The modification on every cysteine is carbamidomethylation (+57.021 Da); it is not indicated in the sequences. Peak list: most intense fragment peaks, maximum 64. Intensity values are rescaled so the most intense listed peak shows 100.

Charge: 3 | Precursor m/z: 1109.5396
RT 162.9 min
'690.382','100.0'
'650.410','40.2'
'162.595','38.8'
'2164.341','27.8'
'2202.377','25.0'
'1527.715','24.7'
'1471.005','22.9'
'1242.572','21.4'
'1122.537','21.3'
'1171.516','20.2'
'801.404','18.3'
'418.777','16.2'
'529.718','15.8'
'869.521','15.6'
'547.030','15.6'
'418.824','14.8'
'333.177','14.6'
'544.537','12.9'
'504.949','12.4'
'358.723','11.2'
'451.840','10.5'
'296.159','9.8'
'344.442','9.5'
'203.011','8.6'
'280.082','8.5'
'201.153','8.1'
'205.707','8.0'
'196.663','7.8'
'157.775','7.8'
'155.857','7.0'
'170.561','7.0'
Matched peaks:
mz,ion
690.382,y(6)
1527.715,b(14)
1171.516,b(10)
801.404,y(7)-H2O
529.718,b(9) 2+
333.177,y(3)
Leading candidate: VDNHSDFQDIASVVAITQTYTTTEPFIDAK - weak
Observed mass: 3325.597 Da

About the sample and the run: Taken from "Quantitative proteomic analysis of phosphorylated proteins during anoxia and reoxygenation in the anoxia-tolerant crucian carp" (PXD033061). The biological material was derived from Carassius carassius. The protein sample was treated with trypsin for digestion. MS/MS acquired on Q Exactive.